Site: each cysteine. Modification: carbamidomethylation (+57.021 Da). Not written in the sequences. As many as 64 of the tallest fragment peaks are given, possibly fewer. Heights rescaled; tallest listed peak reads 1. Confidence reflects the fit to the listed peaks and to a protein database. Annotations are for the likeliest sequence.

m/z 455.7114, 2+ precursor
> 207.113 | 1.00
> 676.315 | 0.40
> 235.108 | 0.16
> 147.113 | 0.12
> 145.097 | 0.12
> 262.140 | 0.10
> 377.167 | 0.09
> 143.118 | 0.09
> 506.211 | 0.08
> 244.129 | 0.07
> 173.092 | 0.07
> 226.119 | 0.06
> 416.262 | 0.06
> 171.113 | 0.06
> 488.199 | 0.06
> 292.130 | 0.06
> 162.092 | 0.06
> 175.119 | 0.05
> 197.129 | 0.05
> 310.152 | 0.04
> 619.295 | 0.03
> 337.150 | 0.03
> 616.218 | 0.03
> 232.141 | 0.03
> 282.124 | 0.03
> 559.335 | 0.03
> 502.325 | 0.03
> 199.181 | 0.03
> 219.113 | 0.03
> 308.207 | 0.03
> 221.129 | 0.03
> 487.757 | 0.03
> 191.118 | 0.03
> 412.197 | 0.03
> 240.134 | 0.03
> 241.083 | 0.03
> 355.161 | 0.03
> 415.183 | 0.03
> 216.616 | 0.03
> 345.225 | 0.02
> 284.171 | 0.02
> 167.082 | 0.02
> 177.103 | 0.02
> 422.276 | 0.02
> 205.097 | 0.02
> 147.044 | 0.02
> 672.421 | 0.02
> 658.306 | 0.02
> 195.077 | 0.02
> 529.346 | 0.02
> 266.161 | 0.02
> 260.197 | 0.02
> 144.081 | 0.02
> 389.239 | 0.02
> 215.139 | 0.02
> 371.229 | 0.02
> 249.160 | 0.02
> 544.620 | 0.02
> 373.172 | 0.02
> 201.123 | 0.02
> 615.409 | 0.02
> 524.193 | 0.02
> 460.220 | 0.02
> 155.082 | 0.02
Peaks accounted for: 262.140 -> y2 +KD, 377.167 -> y3 +D, 506.211 -> y4 +E, 619.295 -> y5 +I, 310.152 -> y5++, 676.315 -> y6 +G, 412.197 -> y7++ +F, 235.108 -> b2 +SF, 292.130 -> b3 +G, 244.129 -> y2-H2O, 488.199 -> y4-H2O, 658.306 -> y6-H2O, 207.113 -> a2, 143.118 -> int(GI-CO), 171.113 -> int(GI), 177.103 -> int(FG-CO), 205.097 -> int(FG), 355.161 -> int(EDK-H2O), 373.172 -> int(EDK), 415.183 -> int(GIED)
Likeliest peptide: SFGIEDKD
Probability correct: 99%
Modifications: none
Chemical formula: C39H59N9O16
Precursor error: +0.3 ppm
Explained intensity: 62%
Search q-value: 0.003
Neutral mass: 909.408 Da
Termini: one end was not made by the enzyme
Stretches of unproven order: K7-D8

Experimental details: The sample analysed here came from Homo sapiens. Sample conditions: material: purified recombinant MRN complex with ATM and DNA; strain: Expi293F (expression host); treatment: BS3 crosslinking with 80 bp dsDNA, ATP and ATM; extract: in-gel trypsin digest. Proteins were proteolysed with trypsin. Data were collected on Orbitrap Exploris 480. The software merged each recognised isotope cluster into one peak at charge 1.